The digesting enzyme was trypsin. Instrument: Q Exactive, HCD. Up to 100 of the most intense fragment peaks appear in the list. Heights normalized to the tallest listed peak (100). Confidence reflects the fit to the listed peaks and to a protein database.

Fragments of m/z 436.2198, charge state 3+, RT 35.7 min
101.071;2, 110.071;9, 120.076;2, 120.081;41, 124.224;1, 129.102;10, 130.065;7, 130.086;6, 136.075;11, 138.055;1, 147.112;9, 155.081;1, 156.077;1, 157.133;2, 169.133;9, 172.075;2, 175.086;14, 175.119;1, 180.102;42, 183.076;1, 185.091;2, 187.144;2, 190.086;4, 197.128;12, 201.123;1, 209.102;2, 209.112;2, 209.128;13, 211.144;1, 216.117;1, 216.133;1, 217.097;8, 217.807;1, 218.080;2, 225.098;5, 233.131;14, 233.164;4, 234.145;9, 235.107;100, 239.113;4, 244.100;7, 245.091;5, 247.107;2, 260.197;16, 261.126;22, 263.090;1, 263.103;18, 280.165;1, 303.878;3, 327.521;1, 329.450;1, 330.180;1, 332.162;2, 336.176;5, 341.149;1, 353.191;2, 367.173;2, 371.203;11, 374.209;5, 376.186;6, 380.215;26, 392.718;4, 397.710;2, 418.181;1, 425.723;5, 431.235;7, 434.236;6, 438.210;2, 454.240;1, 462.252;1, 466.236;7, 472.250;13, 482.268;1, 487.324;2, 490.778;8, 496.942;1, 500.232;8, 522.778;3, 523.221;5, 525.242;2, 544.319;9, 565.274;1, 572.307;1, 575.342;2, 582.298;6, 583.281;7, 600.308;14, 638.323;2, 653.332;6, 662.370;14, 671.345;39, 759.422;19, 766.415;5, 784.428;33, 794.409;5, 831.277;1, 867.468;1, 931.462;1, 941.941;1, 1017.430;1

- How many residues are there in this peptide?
  It has 11 residues.

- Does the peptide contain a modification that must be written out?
  Yes, the peptide carries oxidation on M4.

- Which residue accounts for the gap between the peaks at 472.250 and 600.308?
  Between the peaks lies a gap of 128.058, matching glutamine (Q), for which the residue mass is 128.059.

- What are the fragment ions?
  y1 147.112, y2 234.145, y3 371.203, y4 472.250, y5 600.308, y6 671.345, y6(2+) 336.176, y7 784.428, y7(2+) 392.718, y8 931.462, y8(2+) 466.236, y9(2+) 522.778, b2 263.103, b3 376.186, b4 523.221, y1-H2O 129.102, y1-NH3 130.086, y2-H2O 216.133, y3-H2O 353.191, y4-H2O 454.240, y5-H2O 582.298, y5-NH3 583.281, y6-H2O 653.332, y7-H2O 766.415, y8-CH4SO 867.468, y8-CH4SO(2+) 434.236, y9-CH4SO(2+) 490.778, b2-H2O 245.091, b5-CH4SO 572.307, a2 235.107, HS internal 225.098, LM[+15.9949]-CO internal 233.131, TH internal 239.113, LM[+15.9949] internal 261.126, M[+15.9949]LA internal 332.162, QTH internal 367.173, LM[+15.9949]L internal 374.209, AQTH internal 438.210, imm(Q) 101.071, imm(H) 110.071, imm(F) 120.081

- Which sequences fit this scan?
  DFLM[+15.9949]LAQTHSK [99%]
Looks chimeric with: IPSISDLK, charge 2, m/z 436.76; its peaks: b2 211.144, y2 260.197, y4 462.252, y5 575.342, y6 662.370, y7 759.422